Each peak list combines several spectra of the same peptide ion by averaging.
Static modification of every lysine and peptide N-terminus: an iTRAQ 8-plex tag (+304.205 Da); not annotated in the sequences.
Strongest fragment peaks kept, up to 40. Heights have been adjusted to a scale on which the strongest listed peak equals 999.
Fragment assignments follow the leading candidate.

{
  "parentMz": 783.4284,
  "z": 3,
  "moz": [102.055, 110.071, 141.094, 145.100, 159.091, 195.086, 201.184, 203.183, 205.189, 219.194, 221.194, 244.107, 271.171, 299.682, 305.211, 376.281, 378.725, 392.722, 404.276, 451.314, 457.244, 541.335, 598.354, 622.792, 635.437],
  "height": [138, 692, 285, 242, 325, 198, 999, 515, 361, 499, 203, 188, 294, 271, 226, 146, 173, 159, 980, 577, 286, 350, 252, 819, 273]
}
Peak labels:
y1: 451.314
y3: 635.437
b1: 404.276
b2: 541.335
b2 2+: 271.171
b3: 598.354
b3 2+: 299.682
b4 2+: 392.722
b5 2+: 457.244
b8 2+: 622.792
a1: 376.281
HG internal: 195.086
GW internal: 244.107
imm(E): 102.055
imm(H): 110.071
imm(W): 159.091
whole tag: 305.211
Call: VHGWETDDVEQIAIK - 0.99
Molecular formula: C91[13C]14H166N26[15N]2O32
Monoisotopic mass: 2347.2633 Da
Explained intensity: 65%
Cleavages seen: 8 of 14
Source protein: Adenosine kinase 1 (ADK1, Q9SF85)
Organism: Arabidopsis thaliana
Order taken from the database: T6-D8, V9-I12, A13-I14

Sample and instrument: The sample was prepared from Arabidopsis thaliana. The technique used to fragment the peptides was HCD.